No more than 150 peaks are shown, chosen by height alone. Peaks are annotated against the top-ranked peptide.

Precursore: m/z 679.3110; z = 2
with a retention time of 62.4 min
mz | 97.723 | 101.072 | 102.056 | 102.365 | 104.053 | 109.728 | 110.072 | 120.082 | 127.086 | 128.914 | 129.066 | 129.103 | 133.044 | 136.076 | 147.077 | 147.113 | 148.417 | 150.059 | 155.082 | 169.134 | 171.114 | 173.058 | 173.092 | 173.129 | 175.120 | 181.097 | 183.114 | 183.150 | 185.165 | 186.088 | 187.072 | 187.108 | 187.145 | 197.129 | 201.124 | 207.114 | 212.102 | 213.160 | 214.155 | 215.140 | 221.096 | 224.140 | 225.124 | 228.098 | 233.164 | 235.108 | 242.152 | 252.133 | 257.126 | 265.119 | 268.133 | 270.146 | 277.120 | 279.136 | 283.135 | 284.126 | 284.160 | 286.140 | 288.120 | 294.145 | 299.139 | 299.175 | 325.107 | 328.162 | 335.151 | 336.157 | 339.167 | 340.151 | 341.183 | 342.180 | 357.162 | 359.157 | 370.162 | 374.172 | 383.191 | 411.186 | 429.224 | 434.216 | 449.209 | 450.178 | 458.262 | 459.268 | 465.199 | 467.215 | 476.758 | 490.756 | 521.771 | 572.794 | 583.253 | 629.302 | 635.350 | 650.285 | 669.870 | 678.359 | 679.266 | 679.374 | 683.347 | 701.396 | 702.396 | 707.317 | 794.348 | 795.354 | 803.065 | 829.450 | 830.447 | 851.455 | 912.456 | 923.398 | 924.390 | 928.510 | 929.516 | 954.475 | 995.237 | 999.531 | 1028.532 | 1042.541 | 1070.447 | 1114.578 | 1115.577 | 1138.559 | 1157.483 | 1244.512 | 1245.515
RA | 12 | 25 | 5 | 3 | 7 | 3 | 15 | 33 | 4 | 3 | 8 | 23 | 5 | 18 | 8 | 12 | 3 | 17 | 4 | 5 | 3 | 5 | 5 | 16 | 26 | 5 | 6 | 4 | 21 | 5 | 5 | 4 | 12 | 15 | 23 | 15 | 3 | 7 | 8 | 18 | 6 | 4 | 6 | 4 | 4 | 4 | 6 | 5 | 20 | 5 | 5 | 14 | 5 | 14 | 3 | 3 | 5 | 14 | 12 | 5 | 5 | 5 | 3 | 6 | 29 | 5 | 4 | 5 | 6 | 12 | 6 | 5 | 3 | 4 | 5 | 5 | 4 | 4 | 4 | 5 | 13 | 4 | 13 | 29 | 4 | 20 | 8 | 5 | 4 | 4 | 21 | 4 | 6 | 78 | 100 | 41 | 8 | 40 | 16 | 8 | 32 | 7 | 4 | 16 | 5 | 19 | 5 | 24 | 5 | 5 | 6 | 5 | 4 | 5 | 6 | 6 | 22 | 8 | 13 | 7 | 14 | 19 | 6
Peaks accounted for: 175.12 y1 +R | 335.15 y2 +C[Carbamidomethyl] | 450.18 y3 +D | 650.29 y5 +SL | 707.32 y6 +G | 794.35 y7 +S | 923.40 y8 +E | 1070.45 y9 +F | 1157.48 y10 +S | 1244.51 y11 +S | 201.12 b2 +IS | 183.11 b2-H2O | 270.15 b3-H2O | 173.13 a2 | 102.06 E immonium | 120.08 F immonium | 133.04 C(cam) immonium | 336.16 y2 13C | 795.35 y7 13C | 1245.52 y11 13C
Proposed peptide: ISSFESGSLDC[Carbamidomethyl]R
Match probability: 0.99
Modified residues: carbamidomethylation on C11 | Formula: C55H88N16O22S | Calculated monoisotopic mass: 1356.5980 Da | Error: +7.0 ppm | Backbone bonds with an ion: 10 of 11 | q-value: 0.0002 | From protein: Uncharacterized protein (NEMVEDRAFT_v1g202195, A7RU40) | Organism: Nematostella vectensis | Order not shown by the fragments: S8-L9

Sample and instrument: The sample derives from Nematostella vectensis. Enzymatic digestion was performed using trypsin. The mass spectrometer used was Q Exactive, with HCD as the fragmentation method.